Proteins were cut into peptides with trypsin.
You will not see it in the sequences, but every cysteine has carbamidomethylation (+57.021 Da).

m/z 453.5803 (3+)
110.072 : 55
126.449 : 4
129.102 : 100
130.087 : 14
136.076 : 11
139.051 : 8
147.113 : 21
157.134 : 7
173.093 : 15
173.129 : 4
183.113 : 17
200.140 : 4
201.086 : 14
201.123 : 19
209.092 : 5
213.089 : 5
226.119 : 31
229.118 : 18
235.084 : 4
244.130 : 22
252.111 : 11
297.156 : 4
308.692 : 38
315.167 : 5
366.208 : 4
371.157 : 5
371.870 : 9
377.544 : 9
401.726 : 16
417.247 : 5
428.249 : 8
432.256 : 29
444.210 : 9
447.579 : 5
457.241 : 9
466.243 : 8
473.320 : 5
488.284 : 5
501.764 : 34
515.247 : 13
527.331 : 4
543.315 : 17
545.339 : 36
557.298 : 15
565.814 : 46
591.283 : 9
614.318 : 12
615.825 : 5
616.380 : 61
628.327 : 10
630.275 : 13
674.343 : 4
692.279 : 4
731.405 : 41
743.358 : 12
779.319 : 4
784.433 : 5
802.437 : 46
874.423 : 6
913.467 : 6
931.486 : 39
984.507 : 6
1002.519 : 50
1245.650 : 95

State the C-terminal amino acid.
That is lysine (K).

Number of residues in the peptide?
Residues: 12.

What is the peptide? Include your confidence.
LDKAEADAIREK 99%

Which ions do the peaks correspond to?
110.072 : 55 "n/a"
126.449 : 4 "n/a"
129.102 : 100 "y1-H2O+"
130.087 : 14 "y1-NH3+"
136.076 : 11 "n/a"
139.051 : 8 "n/a"
147.113 : 21 "y1+"
157.134 : 7 "n/a"
173.093 : 15 "int(AE-CO)"
173.129 : 4 "n/a"
183.113 : 17 "n/a"
200.140 : 4 "int(KA)"
201.086 : 14 "int(AE)"
201.123 : 19 "a2+"
209.092 : 5 "n/a"
213.089 : 5 "n/a"
226.119 : 31 "n/a"
229.118 : 18 "b2+"
235.084 : 4 "n/a"
244.130 : 22 "int(DK)"
252.111 : 11 "n/a"
297.156 : 4 "n/a"
308.692 : 38 "y5++"
315.167 : 5 "int(DKA)"
366.208 : 4 "y6++"
371.157 : 5 "n/a"
371.870 : 9 "n/a"
377.544 : 9 "y10+++"
401.726 : 16 "y7++"
417.247 : 5 "n/a"
428.249 : 8 "b4+"
432.256 : 29 "y3+"
444.210 : 9 "int(DKAE)"
447.579 : 5 "parent-H2O+++"
457.241 : 9 "y8-H2O++"
466.243 : 8 "y8++"
473.320 : 5 "n/a"
488.284 : 5 "n/a"
501.764 : 34 "y9++"
515.247 : 13 "n/a"
527.331 : 4 "y4-H2O+"
543.315 : 17 "n/a"
545.339 : 36 "y4+"
557.298 : 15 "b5+"
565.814 : 46 "y10++"
591.283 : 9 "n/a"
614.318 : 12 "y11-H2O++"
615.825 : 5 "n/a"
616.380 : 61 "y5+"
628.327 : 10 "b6+"
630.275 : 13 "n/a"
674.343 : 4 "n/a"
692.279 : 4 "n/a"
731.405 : 41 "y6+"
743.358 : 12 "b7+"
779.319 : 4 "n/a"
784.433 : 5 "y7-H2O+"
802.437 : 46 "y7+"
874.423 : 6 "n/a"
913.467 : 6 "y8-H2O+"
931.486 : 39 "y8+"
984.507 : 6 "y9-H2O+"
1002.519 : 50 "y9+"
1245.650 : 95 "y11+"